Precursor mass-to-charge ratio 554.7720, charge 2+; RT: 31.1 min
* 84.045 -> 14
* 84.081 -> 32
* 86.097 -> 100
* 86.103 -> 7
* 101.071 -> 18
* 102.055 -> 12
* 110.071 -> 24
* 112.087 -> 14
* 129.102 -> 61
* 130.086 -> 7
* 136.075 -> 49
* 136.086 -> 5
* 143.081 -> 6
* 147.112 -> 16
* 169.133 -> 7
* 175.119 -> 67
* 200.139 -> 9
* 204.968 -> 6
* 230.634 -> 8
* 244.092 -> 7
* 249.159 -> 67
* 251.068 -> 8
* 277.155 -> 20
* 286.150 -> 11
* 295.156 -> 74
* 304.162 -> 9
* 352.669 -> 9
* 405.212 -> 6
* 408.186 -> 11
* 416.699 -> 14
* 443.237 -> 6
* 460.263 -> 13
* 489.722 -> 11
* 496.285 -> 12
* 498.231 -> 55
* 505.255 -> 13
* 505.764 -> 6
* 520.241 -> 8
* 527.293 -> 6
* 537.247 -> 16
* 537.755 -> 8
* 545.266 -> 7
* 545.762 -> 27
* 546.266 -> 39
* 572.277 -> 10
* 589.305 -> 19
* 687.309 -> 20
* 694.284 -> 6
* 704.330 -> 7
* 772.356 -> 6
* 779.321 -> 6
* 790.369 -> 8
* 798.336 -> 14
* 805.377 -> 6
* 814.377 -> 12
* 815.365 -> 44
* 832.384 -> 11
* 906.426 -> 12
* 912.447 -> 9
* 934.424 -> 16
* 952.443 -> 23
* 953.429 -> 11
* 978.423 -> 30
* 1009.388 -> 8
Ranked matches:
1. IYQDERER (secure, 99%)
Mods: none
Theoretical neutral mass: 1107.5309 Da
Precursor mass error: -1.3 ppm
Intensity explained: 67%
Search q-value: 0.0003
Neutral mass: 1107.529 Da
Order not fixed by the main ion series: none
Fragment annotation: 84.045 (immonium E-H2O); 86.097 (immonium L/I); 101.071 (immonium Q); 102.055 (immonium E); 112.087 (immonium R-NH3); 136.075 (immonium Y); 175.119 (y1); 244.092 (internal-QD); 249.159 (a2); 277.155 (b2); 286.150 (y2-H2O); 295.156 (y4²⁺); 304.162 (y2); 352.669 (y5²⁺); 405.212 (b3); 408.186 (y6-NH3²⁺); 416.699 (y6²⁺); 443.237 (y3-NH3); 460.263 (y3); 489.722 (y7-NH3²⁺); 498.231 (y7²⁺); 520.241 (b4); 545.762 (precursor-H2O²⁺); 572.277 (y4-NH3); 589.305 (y4); 687.309 (y5-NH3); 704.330 (y5); 805.377 (b6); 814.377 (y6-H2O); 815.365 (y6-NH3); 832.384 (y6); 906.426 (a7); 934.424 (b7); 978.423 (y7-NH3)

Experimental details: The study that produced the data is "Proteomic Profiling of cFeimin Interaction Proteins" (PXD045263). Organism of origin: Homo sapiens. Recorded for this sample: strain: HSkMC; material: skeletal muscle cells; genotype: overexpression of Flag-tagged cFeimin; treatment: adenoviral infection; bait Flag-cFeimin; time: 48 h differentiation; extract: anti-Flag (DYKDDDK) agarose pull-down; fraction: gel region 75-150 kDa. Proteins were cut into peptides with trypsin. Instrument: Orbitrap Fusion (fragmentation by HCD).